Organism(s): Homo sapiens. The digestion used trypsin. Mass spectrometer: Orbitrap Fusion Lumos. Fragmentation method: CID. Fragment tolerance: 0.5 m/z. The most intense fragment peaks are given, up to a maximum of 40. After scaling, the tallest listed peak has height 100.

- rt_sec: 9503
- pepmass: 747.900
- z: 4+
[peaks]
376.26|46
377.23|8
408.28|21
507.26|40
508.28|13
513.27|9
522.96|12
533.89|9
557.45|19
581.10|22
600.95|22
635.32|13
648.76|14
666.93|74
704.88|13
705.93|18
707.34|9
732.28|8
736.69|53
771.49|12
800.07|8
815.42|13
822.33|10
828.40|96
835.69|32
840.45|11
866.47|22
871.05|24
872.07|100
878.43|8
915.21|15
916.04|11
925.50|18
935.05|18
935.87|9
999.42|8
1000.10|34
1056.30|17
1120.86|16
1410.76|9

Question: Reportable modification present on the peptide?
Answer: Yes, the peptide carries a TMT 6/10/11-plex tag on the N-terminus, carbamidomethylation on C1, a TMT 6/10/11-plex tag on K2 and a TMT 6/10/11-plex tag on K21.

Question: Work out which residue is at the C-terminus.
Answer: It is lysine (K).

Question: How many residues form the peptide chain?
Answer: Residues: 21.

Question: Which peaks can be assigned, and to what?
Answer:
- y1+ +K[+229.1629], 376.26
- y2+ +M, 507.26
- y3+ +Q, 635.32
- y5+ +EN, 878.43
- b5++, 522.96
- b9++, 707.34
- b10++ +E, 771.49
- b11++ +G, 800.07
- b12++ +A, 835.69
- b13++ +A, 871.05
- b14++ +Q, 935.05
- b15++ +E, 999.42
- b16++ +L, 1056.30
- b17++ +E, 1120.86
- y4-NH3+, 732.28
- y13-H2O++, 815.42
- y1+ 13C, 377.23
- y2+ 13C, 508.28

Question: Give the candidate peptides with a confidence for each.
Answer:
#1 [+229.1629]-C[+57.0215]K[+229.1629]PSLPAEAEGAAQELENQMK[+229.1629] (confidence 0.99)